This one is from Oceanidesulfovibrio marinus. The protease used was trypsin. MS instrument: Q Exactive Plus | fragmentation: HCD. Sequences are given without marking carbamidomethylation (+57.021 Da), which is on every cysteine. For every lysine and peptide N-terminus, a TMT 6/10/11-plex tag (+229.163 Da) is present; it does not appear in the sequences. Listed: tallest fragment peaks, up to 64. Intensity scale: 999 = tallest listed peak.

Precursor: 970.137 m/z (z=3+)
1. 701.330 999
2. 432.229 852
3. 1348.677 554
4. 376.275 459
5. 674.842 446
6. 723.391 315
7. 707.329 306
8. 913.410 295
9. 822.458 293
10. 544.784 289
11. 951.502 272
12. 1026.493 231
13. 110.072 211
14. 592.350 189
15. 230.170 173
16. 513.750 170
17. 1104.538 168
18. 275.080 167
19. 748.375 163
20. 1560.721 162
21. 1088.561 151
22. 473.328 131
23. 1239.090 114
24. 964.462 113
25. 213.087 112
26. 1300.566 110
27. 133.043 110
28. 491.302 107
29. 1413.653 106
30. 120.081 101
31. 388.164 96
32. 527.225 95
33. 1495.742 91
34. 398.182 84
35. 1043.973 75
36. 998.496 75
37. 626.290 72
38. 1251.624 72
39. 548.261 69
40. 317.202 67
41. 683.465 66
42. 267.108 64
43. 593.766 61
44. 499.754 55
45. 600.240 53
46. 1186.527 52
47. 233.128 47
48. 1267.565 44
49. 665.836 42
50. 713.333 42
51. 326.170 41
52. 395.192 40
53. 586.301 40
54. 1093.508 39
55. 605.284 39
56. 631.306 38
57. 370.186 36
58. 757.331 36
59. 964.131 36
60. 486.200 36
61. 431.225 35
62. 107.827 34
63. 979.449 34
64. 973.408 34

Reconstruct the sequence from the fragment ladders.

The precursor's neutral mass is 2907.389 Da, given m/z 970.137 and charge 3+.

Beginning at water plus a proton (19.018), read the y ions from the C-terminus:
y1 376.275: +357.257 = K(+229.16)
y2 491.302: +115.027 = D
y3 592.350: +101.048 = T
y4 723.391: +131.041 = M
y5 822.458: +99.067 = V
y6 951.502: +129.044 = E
y7 1088.561: +137.059 = H
y8 1251.624: +163.063 = Y
y9 1348.677: +97.053 = P
y10 1495.742: +147.065 = F
Mass difference, last y ion to MH+: 1412.65 = a stretch of undetermined residues

The b-ion series, read from the N-terminus, with a start of 1.007 (one proton):
b1 317.202: +316.195 = S with the terminal +229.16
b2 432.229: +115.027 = D
b4 586.301: +154.072 = perhaps G + P (order unknown)
b5 701.330: +115.029 = D
b7 913.410: +212.080 = perhaps D + P (order unknown)
b8 1026.493: +113.083 = L/I
b9 1186.527: +160.034 = C(+57.02)
b10 1300.566: +114.039 = N
b11 1413.653: +113.087 = L/I
b12 1560.721: +147.068 = F

Partial sequence: SD<154.072>D<212.080>LCNLFPYHEVMTDK. Read L as L or I.

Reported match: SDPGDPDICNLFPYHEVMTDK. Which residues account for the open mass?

154.072 = PG (calculated 154.074)
212.080 = PD (calculated 212.080)
Whole peptide: calculated 2907.382 Da, measured 2907.389.

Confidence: very high, 99%
Fragment annotation: {"376.275": "y1", "491.302": "y2", "592.350": "y3", "723.391": "y4", "822.458": "y5", "951.502": "y6", "1088.561": "y7", "544.784": "y7 2+", "1251.624": "y8", "1348.677": "y9", "674.842": "y9 2+", "1495.742": "y10", "748.375": "y10 2+", "998.496": "y14 2+", "1104.538": "y16 2+", "1239.090": "y19 2+", "317.202": "b1", "432.229": "b2", "586.301": "b4", "701.330": "b5", "913.410": "b7", "1026.493": "b8", "1186.527": "b9", "1300.566": "b10", "1413.653": "b11", "1560.721": "b12", "979.449": "b15 2+", "1043.973": "b16 2+", "1093.508": "b17 2+", "665.836": "y9-H2O 2+", "964.131": "precursor-H2O 3+", "964.462": "precursor-NH3 3+", "213.087": "int. DP", "267.108": "int. HE", "275.080": "int. CN", "326.170": "int. PDI", "388.164": "int. ICN", "398.182": "int. PYH", "486.200": "int. PDIC", "527.225": "int. PYHE", "600.240": "int. PDICN", "626.290": "int. PYHEV", "713.333": "int. PDICNL", "757.331": "int. PYHEVM", "110.072": "immonium H", "120.081": "immonium F", "133.043": "immonium C(cam)", "230.170": "cleaved tag"}